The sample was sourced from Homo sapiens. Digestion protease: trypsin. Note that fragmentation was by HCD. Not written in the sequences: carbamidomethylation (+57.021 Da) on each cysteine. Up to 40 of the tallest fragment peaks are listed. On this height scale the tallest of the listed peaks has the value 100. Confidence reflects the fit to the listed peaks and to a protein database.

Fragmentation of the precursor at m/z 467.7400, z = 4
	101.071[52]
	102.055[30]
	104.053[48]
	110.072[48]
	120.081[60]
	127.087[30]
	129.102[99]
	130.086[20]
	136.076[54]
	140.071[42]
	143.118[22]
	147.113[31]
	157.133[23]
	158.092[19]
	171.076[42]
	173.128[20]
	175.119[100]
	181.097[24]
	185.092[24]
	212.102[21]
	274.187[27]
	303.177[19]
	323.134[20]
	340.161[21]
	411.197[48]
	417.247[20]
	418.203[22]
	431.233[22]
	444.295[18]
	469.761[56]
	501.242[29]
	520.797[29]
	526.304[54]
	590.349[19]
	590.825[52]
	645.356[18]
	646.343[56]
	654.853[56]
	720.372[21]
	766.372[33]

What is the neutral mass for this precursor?
By the relation M = (m/z − 1.00728) × 4, M is 1866.931 Da.

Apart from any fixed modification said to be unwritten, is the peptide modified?
Negative.

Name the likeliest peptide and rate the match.
QTQAMQELHRVELER
Reliability: 99%

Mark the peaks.
a1: 101.071
imm. E: 102.055
imm. M: 104.053
imm. H: 110.072
y1-NH3: 158.092
y1: 175.119
b2-H2O: 212.102
b3-H2O: 340.161
b4-H2O: 411.197
y3: 417.247
y7²⁺: 469.761
y8²⁺: 526.304
y9²⁺: 590.825
y5: 645.356
y10-NH3²⁺: 646.343
y10²⁺: 654.853
y11²⁺: 720.372

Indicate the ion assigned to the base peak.
The m/z 175.119 peak is y1, meaning the last residue (R), charge 1+.

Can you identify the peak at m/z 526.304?
The signal at m/z 526.304 corresponds to y8²⁺, namely the last 8 residues (LHRVELER), charge 2+.

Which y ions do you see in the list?
y1, y3, y5, y7, y8, y9, y10 and y11.